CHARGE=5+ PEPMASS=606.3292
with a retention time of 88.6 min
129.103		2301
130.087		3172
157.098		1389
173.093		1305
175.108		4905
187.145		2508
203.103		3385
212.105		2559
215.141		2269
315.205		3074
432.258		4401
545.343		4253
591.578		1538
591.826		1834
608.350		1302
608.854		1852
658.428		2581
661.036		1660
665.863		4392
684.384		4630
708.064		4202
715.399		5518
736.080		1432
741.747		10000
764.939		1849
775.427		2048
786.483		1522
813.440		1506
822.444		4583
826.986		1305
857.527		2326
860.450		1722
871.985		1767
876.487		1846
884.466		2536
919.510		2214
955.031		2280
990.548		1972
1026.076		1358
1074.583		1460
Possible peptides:
- LTGMAFRVPTPNVS[Formyl]VVDLTC[Carbamidomethyl]RLEKPAK - low, 40%
Neutral mass: 3026.610 Da
Annotation: 315.21 (y3); 608.35 (y10 2+); 665.86 (y11 2+); 715.40 (y12 2+); 764.94 (y13 2+); 822.44 (y14 2+); 871.99 (y15 2+); 919.51 (y24 3+); 215.14 (b2); 876.49 (b8); 1074.58 (b10); 129.10 (y1-H2O); 130.09 (y1-NH3); 813.44 (y14-H2O 2+); 187.15 (a2); 608.85 (y10 2+ isotope)

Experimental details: The study's record names Anolis carolinensis and Pogona vitticeps. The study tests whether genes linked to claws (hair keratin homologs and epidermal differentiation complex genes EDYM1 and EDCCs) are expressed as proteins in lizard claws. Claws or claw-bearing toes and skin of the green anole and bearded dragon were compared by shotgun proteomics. The sample: material: back skin. Enzyme: trypsin. Note that the data were acquired on Orbitrap Exploris 480 with HCD fragmentation.